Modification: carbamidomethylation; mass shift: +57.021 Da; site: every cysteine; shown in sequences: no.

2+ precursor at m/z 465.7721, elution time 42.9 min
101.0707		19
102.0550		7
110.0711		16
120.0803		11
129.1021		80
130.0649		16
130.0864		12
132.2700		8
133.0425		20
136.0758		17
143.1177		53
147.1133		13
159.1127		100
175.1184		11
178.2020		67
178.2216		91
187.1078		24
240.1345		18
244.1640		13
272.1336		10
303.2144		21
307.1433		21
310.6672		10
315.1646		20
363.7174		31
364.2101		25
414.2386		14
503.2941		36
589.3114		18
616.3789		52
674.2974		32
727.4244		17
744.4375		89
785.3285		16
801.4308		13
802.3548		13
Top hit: SVQLAEKR
Estimated confidence: near certain
Mods: none | Theoretical neutral mass: 929.5294 Da | Precursor error: +0.2 ppm | Matched intensity: 42% | Backbone bonds with an ion: 5 of 7 | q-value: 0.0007 | Precursor neutral mass: 929.530 Da
What each peak is: {"101.07": "imm. Q", "102.06": "imm. E", "159.11": "a2", "175.12": "y1", "187.11": "b2", "303.21": "y2", "315.16": "b3", "363.72": "y6-H2O++", "364.21": "y6-NH3++", "503.29": "y4", "616.38": "y5", "744.44": "y6"}

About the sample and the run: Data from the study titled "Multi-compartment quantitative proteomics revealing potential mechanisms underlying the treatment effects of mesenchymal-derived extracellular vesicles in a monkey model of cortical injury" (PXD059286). The sample was obtained from Macaca mulatta. Conditions of this sample: material: depleted plasma; health: cortical injury of primary motor cortex; time: 14 days after injury (before second infusion). Proteolysis was carried out with trypsin. These are HCD spectra acquired on Orbitrap Fusion Lumos.